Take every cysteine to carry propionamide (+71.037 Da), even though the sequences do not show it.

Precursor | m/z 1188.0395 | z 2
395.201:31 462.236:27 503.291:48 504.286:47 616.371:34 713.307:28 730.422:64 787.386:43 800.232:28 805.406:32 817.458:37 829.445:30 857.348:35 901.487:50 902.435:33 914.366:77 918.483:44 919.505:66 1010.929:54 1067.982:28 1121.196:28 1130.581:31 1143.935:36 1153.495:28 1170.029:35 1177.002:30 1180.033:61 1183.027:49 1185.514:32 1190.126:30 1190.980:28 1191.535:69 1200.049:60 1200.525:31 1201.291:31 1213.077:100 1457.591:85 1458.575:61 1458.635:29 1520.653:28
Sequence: IELFLNSTPGGGSGMGGSGM[+15.9949]GGYGR
Estimated probability: 0.90
Other contenders: none
Mods: oxidation on M20; Molecular formula: C99H155N29O35S2; Backbone bonds with an ion: 9 of 24; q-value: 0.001; Protein: Heterogeneous nuclear ribonucleoprotein H3 (HNRNPH3, P31942); Position in protein: 263-287; Organism: Homo sapiens; Neutral mass: 2374.064 Da
Ion assignments: y3 = 395.201, internal FLNS = 462.236, b4 = 503.291, b5 = 616.371, y7 = 713.307, b6 = 730.422, b7 = 817.458, y9 = 857.348, y10 = 914.366, b8 = 918.483, y17 = 1457.591

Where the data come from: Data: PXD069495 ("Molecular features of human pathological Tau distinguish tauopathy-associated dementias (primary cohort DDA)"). The sample is from Homo sapiens. The proteins underwent trypsin digestion. Instrument = timsTOF Pro.